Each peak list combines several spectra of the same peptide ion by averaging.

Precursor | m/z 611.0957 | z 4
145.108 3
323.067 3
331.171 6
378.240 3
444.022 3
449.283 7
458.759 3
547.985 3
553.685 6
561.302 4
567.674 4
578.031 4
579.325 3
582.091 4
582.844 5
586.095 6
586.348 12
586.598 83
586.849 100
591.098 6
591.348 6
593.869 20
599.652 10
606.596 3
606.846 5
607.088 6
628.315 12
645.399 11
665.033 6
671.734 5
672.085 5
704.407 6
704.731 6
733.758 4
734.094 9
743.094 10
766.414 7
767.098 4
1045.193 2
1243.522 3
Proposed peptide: (+144.10)-ADSRES(+79.97)LK(+144.10)PATK(+144.10)PVASK(+144.10)
Confidence in the match: 50%
Also possible: (+144.10)-ADS(+79.97)RESLK(+144.10)PATK(+144.10)PVASK(+144.10) (40%)
The peaks do not settle the modification site.
Labelled peaks (top candidate):
378.24 → y2+ +SK(+144.10)
449.28 → y3+ +A
645.40 → y5+ +PV
593.87 → y9++
704.41 → y15+++
331.17 → b2+ +(+144.10)-AD
628.32 → b8++
599.65 → b12+++
665.03 → b14+++ +PV
579.33 → b8-H3PO4++
586.60 → precursor-H3PO4++++
606.60 → precursor-H2O++++
606.85 → precursor-NH3++++
145.11 → tag ion
586.85 → precursor-H3PO4++++ isotope
607.09 → precursor-NH3++++ isotope
704.73 → y15+++ isotope

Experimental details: The material is from Mus musculus. Spectra were acquired by HCD fragmentation.